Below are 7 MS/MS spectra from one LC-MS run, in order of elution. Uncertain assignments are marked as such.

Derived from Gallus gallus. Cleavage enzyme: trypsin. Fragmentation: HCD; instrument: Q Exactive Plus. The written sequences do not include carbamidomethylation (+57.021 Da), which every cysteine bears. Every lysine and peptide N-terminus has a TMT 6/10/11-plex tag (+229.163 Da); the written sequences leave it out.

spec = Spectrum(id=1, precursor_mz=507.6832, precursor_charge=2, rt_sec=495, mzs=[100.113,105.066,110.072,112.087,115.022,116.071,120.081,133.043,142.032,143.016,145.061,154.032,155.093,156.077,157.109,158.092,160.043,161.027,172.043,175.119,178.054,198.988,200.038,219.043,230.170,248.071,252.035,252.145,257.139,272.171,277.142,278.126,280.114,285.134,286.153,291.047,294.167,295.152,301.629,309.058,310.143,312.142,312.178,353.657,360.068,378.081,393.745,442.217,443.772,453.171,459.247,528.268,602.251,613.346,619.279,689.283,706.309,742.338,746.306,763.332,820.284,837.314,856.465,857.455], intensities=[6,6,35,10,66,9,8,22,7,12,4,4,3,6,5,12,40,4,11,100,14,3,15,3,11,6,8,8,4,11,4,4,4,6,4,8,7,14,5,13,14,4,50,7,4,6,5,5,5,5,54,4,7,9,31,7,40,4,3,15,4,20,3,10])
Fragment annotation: none
Top candidate: not identified

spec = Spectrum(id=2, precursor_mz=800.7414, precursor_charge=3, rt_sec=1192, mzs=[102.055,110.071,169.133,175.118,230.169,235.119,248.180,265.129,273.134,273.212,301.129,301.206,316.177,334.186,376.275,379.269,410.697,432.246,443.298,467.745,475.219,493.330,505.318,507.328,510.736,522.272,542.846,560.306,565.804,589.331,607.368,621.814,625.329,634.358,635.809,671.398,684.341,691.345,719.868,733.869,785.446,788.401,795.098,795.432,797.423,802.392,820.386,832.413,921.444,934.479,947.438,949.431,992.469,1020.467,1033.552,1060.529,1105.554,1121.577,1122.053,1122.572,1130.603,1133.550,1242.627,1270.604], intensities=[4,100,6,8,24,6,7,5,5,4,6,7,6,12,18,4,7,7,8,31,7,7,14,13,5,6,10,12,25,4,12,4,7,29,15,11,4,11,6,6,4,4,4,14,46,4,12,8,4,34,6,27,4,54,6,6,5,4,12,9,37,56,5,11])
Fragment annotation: H immonium (110.07); b8 (1133.55); b7 (1020.47); y4 (797.42); y7 (1130.60); y5 (934.48); y5(2+) (467.75); y3 (634.36); b6 (949.43); y7(2+) (565.80); tag ion (230.17); y1 (376.28); b9(2+) (635.81); y2 (505.32); internal HPV (334.19); b5 (820.39); b3 (560.31); b4 (691.35); b9 (1270.60); b2 (432.25); b1 (301.21); y8-H2O(2+) (625.33); internal HP (235.12); y6 (1033.55); b11(2+) (733.87); internal HY (301.13); a8 (1105.55); internal HY-CO (273.13); E immonium (102.06); b10(2+) (684.34); b12(2+) (802.39); a7 (992.47); a1 (273.21)
Top candidate: AMQMEEALHPVHYEEK
Posterior probability: 99%
Competing matches: none
Mods: only the fixed ones

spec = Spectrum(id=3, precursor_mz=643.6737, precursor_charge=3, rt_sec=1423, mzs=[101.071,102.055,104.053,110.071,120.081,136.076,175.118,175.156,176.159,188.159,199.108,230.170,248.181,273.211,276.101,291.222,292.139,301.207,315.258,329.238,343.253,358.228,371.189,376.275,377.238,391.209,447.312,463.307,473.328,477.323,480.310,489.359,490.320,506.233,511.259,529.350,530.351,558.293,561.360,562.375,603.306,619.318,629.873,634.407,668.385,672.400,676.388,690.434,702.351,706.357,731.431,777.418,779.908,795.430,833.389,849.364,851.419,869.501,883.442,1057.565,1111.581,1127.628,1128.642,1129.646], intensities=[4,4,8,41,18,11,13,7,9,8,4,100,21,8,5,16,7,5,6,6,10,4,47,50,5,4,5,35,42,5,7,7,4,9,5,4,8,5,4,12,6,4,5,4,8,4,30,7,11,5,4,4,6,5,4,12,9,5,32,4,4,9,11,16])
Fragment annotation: none
Top candidate: unidentified

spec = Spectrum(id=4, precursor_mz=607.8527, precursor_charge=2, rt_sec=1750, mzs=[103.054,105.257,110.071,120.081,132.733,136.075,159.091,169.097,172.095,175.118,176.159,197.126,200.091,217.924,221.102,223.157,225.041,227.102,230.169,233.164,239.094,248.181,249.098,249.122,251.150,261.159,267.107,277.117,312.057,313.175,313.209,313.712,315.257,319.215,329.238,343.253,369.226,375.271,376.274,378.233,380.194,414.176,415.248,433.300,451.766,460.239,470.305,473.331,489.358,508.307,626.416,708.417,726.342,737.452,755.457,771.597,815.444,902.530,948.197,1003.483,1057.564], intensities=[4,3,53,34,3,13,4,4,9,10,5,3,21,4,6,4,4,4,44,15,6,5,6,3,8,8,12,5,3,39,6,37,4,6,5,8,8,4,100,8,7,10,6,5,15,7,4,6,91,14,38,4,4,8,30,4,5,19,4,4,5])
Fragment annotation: none
Top candidate: none found

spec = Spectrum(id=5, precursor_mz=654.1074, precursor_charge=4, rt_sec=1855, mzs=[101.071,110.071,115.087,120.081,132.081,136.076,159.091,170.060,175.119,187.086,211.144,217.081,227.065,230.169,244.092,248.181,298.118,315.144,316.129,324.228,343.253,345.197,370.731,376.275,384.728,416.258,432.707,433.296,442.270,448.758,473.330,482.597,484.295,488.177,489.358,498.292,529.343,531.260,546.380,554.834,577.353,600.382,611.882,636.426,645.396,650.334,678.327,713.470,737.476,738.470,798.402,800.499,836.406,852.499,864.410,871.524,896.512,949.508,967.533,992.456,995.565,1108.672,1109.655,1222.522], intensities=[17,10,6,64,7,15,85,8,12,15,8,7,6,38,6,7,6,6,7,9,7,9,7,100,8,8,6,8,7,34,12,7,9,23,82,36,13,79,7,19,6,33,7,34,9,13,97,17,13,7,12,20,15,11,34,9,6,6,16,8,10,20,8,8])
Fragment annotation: none
Top candidate: unknown

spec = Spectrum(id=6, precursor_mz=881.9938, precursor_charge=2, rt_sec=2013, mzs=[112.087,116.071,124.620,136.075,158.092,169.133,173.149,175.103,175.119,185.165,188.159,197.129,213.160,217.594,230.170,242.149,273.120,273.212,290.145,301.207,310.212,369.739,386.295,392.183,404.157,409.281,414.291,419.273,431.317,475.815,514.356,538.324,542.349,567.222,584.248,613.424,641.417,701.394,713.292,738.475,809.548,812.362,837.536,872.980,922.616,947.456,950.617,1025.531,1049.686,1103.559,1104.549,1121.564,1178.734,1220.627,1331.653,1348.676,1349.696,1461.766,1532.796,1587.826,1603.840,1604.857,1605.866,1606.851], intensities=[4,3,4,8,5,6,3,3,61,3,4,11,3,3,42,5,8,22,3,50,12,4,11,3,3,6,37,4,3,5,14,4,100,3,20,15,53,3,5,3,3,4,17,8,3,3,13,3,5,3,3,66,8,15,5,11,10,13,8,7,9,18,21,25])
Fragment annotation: none
Top candidate: no reliable match

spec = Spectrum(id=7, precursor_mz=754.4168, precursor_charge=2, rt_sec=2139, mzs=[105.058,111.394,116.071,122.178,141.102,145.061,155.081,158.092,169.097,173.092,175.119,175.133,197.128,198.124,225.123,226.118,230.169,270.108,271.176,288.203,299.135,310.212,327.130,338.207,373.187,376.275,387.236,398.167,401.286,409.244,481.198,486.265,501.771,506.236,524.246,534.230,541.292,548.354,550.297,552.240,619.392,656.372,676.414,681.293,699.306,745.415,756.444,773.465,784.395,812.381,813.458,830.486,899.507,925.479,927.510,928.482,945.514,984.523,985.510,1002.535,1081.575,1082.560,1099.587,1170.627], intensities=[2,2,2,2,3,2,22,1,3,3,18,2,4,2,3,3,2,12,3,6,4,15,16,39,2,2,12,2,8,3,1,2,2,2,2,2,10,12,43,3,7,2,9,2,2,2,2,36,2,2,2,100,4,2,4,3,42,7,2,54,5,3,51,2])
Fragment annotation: none
Top candidate: unidentified